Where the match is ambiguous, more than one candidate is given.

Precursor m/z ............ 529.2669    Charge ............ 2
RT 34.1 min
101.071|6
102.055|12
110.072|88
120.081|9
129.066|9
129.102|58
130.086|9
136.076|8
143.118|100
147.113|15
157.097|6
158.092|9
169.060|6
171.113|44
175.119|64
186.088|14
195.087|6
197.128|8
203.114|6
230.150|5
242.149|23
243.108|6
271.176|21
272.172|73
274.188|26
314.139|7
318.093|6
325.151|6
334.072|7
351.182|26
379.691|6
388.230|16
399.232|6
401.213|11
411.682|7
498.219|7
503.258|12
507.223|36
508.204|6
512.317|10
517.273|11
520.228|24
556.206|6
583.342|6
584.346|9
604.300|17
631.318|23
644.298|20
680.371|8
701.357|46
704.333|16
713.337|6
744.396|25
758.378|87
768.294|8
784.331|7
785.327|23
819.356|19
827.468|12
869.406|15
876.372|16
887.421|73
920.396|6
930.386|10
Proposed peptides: {"AVEGPSENVR": "99%"}
PTMs: none | Molecular formula: C43H72N14O17 | Precursor mass error: -0.7 ppm | Explained intensity: 43% | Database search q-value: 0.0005 | Protein: Cytochrome b-c1 complex subunit 1, mitochondrial (Uqcrc1, Q9CZ13) | Measured neutral mass: 1056.519 Da | Order not fixed by the main ion series: A1-V2
Fragment ions: a2 143.12; y7 758.38; y8 887.42; y1 175.12; y6 701.36; b2 171.11; y2 274.19; y6²⁺ 351.18; y5 604.30; y3 388.23; y8-H2O 869.41; Imm-E 102.06; y4 517.27; y1-NH3 158.09; y7²⁺ 379.69

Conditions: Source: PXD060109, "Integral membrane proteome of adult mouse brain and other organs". Sample from Mus musculus. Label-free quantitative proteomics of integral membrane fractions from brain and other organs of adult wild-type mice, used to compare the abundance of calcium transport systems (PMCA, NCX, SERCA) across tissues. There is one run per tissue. Conditions of this sample: genotype: wild type; material: heart; extract: integral membrane fraction (carbonate-extracted); time: adult. Digestion: trypsin.